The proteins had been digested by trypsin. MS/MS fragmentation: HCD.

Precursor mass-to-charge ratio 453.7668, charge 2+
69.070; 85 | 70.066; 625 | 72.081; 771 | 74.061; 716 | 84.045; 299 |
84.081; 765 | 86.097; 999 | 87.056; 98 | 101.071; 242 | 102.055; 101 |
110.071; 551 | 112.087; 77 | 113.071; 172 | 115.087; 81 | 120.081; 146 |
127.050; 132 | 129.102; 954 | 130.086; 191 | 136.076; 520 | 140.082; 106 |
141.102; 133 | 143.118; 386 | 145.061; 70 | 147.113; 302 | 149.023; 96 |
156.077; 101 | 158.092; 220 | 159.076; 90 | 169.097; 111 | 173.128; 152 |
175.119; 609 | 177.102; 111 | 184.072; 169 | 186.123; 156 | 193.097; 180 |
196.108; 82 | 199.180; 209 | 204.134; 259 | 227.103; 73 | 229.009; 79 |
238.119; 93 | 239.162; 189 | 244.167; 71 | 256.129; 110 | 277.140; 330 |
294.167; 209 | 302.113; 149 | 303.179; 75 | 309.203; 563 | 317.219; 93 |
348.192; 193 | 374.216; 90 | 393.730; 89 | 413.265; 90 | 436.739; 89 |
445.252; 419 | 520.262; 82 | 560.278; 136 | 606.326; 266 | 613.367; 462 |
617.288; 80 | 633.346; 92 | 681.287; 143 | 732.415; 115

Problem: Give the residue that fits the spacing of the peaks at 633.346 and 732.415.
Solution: Observed difference: 99.069. Matching residue: valine (V). Residue mass: 99.068.

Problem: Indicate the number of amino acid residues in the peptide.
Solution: The peptide is 7 residues long.

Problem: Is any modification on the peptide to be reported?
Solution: No, none to report.

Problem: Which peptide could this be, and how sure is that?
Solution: HRPELVR - high

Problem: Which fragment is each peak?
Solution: 70.066 = imm(P), 72.081 = imm(V), 84.045 = imm(E-H2O), 86.097 = imm(L/I), 102.055 = imm(E), 110.071 = imm(H), 112.087 = imm(R-NH3), 158.092 = y(1)-NH3+, 175.119 = y(1)+, 277.140 = b(2)-NH3+, 294.167 = b(2)+, 445.252 = parent-NH3++, 520.262 = b(4)+, 613.367 = y(5)+, 633.346 = b(5)+, 732.415 = b(6)+

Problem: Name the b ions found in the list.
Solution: b2, b4, b5 and b6.

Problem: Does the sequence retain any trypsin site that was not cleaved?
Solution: No.

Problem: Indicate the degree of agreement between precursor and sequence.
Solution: The mass error is -0.5 ppm, as the calculated m/z is 453.7670.

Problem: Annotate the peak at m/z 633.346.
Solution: m/z 633.346 = b(5)+; the first 5 residues (HRPEL), charge 1+.